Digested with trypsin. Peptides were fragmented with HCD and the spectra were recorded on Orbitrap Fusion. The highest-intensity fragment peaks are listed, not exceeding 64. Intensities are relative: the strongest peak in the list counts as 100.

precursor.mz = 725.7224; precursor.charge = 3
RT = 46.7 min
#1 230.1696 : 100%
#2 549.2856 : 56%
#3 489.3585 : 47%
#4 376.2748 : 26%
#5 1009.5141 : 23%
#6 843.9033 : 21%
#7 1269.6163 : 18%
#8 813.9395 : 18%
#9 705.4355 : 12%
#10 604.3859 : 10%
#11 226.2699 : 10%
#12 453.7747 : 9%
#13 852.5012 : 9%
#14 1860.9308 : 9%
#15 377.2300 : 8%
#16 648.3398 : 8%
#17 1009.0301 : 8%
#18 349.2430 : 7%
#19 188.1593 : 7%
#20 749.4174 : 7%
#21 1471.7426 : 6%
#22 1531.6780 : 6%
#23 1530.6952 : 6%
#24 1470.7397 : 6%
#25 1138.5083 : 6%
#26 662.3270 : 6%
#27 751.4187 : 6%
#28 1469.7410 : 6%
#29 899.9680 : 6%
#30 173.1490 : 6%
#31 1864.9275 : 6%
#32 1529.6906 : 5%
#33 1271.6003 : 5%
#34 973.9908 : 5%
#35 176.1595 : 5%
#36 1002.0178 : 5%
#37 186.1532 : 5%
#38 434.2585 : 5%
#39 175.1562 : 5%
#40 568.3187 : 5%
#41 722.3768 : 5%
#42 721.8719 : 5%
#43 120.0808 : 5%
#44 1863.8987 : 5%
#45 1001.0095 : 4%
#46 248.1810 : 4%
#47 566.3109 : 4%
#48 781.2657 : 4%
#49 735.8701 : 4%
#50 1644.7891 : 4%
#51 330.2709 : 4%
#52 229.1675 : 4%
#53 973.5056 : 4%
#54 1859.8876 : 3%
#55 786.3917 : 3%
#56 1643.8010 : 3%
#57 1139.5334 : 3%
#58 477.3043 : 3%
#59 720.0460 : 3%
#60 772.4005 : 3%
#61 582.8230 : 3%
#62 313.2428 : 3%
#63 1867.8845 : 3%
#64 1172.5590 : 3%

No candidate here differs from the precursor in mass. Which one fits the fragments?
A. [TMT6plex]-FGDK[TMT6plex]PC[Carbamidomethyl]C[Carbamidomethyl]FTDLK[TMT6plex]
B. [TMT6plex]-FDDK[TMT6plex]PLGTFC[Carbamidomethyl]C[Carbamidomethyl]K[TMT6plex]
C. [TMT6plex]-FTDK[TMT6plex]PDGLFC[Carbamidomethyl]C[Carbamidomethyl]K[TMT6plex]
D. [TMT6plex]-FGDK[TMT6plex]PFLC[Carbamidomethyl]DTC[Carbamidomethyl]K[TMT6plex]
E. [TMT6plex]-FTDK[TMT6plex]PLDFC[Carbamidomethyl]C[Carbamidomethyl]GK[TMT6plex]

It is A, [TMT6plex]-FGDK[TMT6plex]PC[Carbamidomethyl]C[Carbamidomethyl]FTDLK[TMT6plex]. Totals of matched b and y ions: 16 for A, 2 for B, 2 for C, 8 for D and 2 for E.

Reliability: near certain, 99%
Labelled peaks:
120.0808  imm F
230.1696  intact tag
349.2430  a1
376.2748  y1
434.2585  b2
453.7747  b4^2
489.3585  y2
549.2856  b3
604.3859  y3
662.3270  b7^2
705.4355  y4
720.0460  precursor-17^3
735.8701  b8^2
781.2657  int(PC[Carbamidomethyl]C[Carbamidomethyl]FTD)
786.3917  b9^2
813.9395  y9^2
843.9033  b10^2
852.5012  y5
899.9680  y11^2
1172.5590  y7
1269.6163  y8